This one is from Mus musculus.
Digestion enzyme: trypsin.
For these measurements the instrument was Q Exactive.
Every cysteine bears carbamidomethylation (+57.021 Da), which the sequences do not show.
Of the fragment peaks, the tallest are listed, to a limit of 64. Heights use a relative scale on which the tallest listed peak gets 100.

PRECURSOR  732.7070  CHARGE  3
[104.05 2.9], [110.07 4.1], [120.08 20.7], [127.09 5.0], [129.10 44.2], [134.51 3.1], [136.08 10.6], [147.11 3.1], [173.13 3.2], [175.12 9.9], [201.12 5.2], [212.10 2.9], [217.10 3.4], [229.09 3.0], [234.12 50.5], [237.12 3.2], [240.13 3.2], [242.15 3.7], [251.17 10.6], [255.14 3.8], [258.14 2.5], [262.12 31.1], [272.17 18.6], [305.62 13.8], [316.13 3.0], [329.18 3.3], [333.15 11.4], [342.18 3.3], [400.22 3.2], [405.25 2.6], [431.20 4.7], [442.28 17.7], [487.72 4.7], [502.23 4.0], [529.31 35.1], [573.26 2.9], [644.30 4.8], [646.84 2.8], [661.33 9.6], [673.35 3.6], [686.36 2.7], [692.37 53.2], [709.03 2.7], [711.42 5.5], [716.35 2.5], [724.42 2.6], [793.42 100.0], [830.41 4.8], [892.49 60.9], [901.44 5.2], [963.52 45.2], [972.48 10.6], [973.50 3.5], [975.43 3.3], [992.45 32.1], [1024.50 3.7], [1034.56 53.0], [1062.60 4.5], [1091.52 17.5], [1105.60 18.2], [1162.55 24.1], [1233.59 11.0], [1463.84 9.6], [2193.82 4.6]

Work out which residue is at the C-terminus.
Arginine (R).

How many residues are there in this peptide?
Residue count: 20.

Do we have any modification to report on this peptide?
Yes, as follows: oxidation on M9 and acetylation on K18.

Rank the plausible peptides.
NFAEKAPSM[+15.9949]VAAAVTYSK[+42.0106]PR, probability 98%

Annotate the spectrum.
104.05: imm(M)
120.08: imm(F)
136.08: imm(Y)
173.13: int. VT-CO
175.12: y1
201.12: int. VT
234.12: a2
240.13: int. EK-H2O
242.15: int. VAA
255.14: y2-NH3
258.14: int. EK
262.12: b2
272.17: y2
316.13: b3-NH3
329.18: int. AEK
333.15: b3
400.22: int. AEKA
431.20: int. PSM[+15.9949]V
442.28: y3
487.72: b9-H2O++
502.23: int. PSM[+15.9949]VA
529.31: y4
573.26: b5-NH3
644.30: b6-NH3
661.33: b6
692.37: y5
793.42: y6
892.49: y7
963.52: y8
975.43: b9-NH3
992.45: b9
1034.56: y9
1091.52: b10
1105.60: y10
1162.55: b11
1233.59: b12

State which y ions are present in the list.
y1, y2, y3, y4, y5, y6, y7, y8, y9 and y10.

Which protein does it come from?
ATP synthase F(0) complex subunit g, mitochondrial (Atp5mg, Q9CPQ8), residues 7 to 26.

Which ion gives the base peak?
m/z 793.42 is assigned as y6, that is, the last 6 residues (TYSKPR), charge 1+.